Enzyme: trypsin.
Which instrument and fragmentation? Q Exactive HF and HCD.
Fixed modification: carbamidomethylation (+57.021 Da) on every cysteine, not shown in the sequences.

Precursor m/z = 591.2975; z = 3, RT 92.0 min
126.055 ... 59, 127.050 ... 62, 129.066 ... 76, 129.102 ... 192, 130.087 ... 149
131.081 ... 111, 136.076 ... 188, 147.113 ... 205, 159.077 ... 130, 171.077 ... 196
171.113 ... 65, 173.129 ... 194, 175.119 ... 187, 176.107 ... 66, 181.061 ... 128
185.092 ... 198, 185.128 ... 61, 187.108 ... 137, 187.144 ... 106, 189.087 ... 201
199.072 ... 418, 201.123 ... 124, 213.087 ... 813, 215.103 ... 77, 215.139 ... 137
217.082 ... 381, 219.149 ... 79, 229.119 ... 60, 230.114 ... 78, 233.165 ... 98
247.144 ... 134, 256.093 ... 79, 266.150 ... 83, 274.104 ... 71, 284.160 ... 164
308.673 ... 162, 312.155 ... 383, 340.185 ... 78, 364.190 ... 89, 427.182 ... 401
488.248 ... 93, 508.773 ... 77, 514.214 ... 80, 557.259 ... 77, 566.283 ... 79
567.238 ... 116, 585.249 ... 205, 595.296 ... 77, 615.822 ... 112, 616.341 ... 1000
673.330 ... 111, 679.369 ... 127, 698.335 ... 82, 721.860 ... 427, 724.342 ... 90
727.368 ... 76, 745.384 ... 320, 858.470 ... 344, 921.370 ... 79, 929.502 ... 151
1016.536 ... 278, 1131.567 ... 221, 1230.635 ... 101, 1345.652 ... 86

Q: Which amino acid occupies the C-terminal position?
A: Lysine (K).

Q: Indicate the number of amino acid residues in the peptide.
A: 16 amino acid residues.

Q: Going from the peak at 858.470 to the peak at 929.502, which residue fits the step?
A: Observed 71.032, residue mass 71.037, matched to alanine (A).

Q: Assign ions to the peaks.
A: y1 at 147.113, y5 at 616.341, y5++ at 308.673, y6 at 745.384, y7 at 858.470, y8 at 929.502, y9 at 1016.536, y9++ at 508.773, y10 at 1131.567, y10++ at 566.283, y11 at 1230.635, y11++ at 615.822, y12 at 1345.652, y12++ at 673.330, y13++ at 721.860, b2 at 217.082, y1-H2O at 129.102, y1-NH3 at 130.087, y6-H2O at 727.368, y6-H2O++ at 364.190, b2-H2O at 199.072, b3-H2O at 312.155, a2 at 189.087, internal SA-CO at 131.081, internal SA at 159.077, internal SI-CO at 173.129, internal PD-CO at 185.092, internal AL at 185.128, internal DV-CO at 187.108, internal SI at 201.123, internal PD at 213.087, internal DV at 215.103, internal DSA-H2O at 256.093, internal DSA at 274.104, internal LEP at 340.185, internal PDVD at 427.182, internal PDVDS at 514.214, internal PDVDSA at 585.249

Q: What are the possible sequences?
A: ESIPDVDSALEPTRDK (prob. 0.99)

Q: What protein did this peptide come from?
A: Dynein light intermediate chain (dli-1, G5ED34, Caenorhabditis elegans), residues 323 to 338.

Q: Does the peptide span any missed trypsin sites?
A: 1, after R14.

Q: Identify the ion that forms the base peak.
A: m/z 616.341 is identified as y5, representing the last 5 residues (PTRDK), charge 1+.